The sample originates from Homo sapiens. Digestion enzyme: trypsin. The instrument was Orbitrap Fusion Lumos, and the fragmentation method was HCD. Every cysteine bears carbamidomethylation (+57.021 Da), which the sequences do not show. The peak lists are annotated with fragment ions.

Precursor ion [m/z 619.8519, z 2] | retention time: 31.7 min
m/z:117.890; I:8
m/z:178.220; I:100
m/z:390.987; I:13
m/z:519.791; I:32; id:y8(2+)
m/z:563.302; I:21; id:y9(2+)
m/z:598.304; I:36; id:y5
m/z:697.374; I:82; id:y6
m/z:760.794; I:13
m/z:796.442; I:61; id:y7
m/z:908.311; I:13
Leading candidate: LSK[GG]VVTANHR
Confidence: 99%
Theoretical neutral mass: 1237.6891 Da | Backbone bonds with an ion: 5 of 9 | Measured neutral mass: 1237.689 Da